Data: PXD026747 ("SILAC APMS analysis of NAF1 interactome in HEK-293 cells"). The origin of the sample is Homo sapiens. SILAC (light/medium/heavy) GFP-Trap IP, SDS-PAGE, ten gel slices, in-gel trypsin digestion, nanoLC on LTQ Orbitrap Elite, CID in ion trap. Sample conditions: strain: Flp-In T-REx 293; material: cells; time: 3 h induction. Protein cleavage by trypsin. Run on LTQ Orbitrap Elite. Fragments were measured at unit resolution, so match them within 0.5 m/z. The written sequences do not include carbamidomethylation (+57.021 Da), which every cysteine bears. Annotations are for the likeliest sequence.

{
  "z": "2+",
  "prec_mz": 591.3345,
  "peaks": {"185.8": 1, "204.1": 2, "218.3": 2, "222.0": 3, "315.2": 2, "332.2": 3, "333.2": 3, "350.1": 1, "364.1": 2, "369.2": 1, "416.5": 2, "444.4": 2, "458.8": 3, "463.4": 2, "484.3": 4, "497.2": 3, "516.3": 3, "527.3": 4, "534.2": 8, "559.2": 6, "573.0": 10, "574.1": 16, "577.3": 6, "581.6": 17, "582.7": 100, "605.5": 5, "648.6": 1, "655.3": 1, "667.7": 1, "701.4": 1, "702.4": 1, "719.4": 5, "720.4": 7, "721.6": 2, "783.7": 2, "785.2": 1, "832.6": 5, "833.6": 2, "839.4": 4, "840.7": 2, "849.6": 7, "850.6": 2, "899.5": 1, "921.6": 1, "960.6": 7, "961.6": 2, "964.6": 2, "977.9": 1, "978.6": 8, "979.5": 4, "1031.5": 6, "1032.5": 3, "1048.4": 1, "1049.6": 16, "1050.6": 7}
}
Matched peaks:
332.2: y3-H2O
444.4: b4-H2O
463.4: y4
559.2: b5-H2O
577.3: b5
582.7: precursor-H2O^2
605.5: y6
701.4: b7-H2O
719.4: b7
849.6: y8
850.6: y8 13C
978.6: y9
979.5: y9 13C
1049.6: y10
1050.6: y10 13C
Likeliest peptide: K(+4.03)AEEDAALQAK(+4.03)
Reliability: firm, 99%
Elemental formula: C49H76[2H]8N14O19; Matched intensity: 56%; Protein's organism: Homo sapiens